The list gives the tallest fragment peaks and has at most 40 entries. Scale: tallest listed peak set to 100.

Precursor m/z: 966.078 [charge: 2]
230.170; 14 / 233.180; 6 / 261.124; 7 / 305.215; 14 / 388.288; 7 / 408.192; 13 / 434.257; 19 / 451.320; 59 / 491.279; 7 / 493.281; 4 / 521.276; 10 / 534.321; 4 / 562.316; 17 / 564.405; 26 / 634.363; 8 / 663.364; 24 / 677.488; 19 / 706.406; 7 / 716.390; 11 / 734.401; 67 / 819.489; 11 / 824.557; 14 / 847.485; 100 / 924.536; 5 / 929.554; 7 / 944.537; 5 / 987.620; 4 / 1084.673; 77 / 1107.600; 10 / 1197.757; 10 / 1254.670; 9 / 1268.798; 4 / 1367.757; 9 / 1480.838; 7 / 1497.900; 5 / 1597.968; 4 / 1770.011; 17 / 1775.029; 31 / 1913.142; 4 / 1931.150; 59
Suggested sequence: (tmtpro)-EGATALPYFLIK(tmtpro)
Confidence: 0.99
Calculated monoisotopic mass: 1930.1425 Da | Share of listed intensity explained: 86% | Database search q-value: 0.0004 | Taxon: Python bivittatus
Peaks accounted for:
451.320	y_1
564.405	y_2
677.488	y_3
824.557	y_4
987.620	y_5
1084.673	y_6
1197.757	y_7
1268.798	y_8
1497.900	y_11
434.257	b_1
491.279	b_2
562.316	b_3
663.364	b_4
734.401	b_5
847.485	b_6
944.537	b_7
1107.600	b_8
1254.670	b_9
1367.757	b_10
1480.838	b_11
716.390	b_5-H2O
534.321	a_3
706.406	a_5
819.489	a_6
1931.150	prec
261.124	internal PY
408.192	internal PYF
521.276	internal LPYF
634.363	internal PYFLI
305.215	intact tag

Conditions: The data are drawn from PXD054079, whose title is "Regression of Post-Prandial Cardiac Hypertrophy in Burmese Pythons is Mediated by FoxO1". In terms of species, the sample is from Python bivittatus. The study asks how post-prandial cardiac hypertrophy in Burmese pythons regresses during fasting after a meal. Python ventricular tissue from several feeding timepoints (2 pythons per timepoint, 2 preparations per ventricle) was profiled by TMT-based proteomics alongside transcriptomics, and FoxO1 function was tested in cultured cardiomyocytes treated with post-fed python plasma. Experimental condition: material: heart ventricle tissue; mixed: pooled feeding timepoints (TMT multiplex). For digestion, trypsin was used. Run on Q Exactive HF-X. Note that fragments of known charge are reported as if singly charged.